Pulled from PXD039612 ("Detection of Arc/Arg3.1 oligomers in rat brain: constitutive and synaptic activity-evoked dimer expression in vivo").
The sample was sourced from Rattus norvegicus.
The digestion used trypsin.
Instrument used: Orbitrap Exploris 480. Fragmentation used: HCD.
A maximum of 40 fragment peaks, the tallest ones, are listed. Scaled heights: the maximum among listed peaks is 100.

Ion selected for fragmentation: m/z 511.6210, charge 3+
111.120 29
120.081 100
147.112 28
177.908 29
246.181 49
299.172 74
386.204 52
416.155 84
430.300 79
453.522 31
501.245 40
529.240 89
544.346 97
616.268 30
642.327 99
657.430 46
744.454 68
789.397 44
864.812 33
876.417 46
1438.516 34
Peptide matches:
- YDHLLFSLNAIVK	99%
Modified residues: none | Monoisotopic mass: 1531.8399 Da | Mass error: +0.9 ppm | Matched intensity: 84% | Bonds covered: 9 of 12 | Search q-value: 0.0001 | Protein's organism: Rattus norvegicus
Explained peaks: immonium F = 120.081, y1 = 147.112, y2 = 246.181, int. LNA = 299.172, int. SLNA = 386.204, b3 = 416.155, y4 = 430.300, a4 = 501.245, b4 = 529.240, y5 = 544.346, b5 = 642.327, y6 = 657.430, y7 = 744.454, b6 = 789.397, b7 = 876.417